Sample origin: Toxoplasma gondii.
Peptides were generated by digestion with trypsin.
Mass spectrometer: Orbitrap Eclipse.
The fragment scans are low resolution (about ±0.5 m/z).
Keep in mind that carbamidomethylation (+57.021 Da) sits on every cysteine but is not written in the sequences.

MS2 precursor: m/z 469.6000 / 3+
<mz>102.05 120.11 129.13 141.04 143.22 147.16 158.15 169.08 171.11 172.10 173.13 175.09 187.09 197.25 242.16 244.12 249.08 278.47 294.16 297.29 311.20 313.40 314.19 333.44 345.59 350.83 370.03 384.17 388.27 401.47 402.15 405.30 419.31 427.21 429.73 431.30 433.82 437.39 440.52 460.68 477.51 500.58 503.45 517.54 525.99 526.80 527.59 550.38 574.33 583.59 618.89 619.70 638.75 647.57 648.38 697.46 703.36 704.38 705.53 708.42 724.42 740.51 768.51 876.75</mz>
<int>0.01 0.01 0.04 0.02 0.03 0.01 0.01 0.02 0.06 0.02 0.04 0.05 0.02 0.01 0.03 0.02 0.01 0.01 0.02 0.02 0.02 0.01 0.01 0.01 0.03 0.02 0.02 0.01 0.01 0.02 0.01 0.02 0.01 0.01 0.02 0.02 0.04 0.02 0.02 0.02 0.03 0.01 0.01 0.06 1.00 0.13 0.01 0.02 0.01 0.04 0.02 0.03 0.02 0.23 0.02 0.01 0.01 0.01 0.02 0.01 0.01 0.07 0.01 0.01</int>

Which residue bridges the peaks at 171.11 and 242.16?
Taking the difference yields 71.05, in agreement with alanine (A), residue mass 71.04.

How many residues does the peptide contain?
Length: 14 residues.

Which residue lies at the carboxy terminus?
Arginine, symbol R.

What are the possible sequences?
LGADPGRPGQLVAR - 99%

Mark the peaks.
525.99  y10++
647.57  y13++
740.51  y7
171.11  b2
175.09  y1
173.13  y3++
583.59  y11++
242.16  b3
143.22  a2
477.51  y9++

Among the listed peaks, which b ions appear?
b2 and b3.

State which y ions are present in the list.
y1, y3, y7, y9, y10, y11 and y13.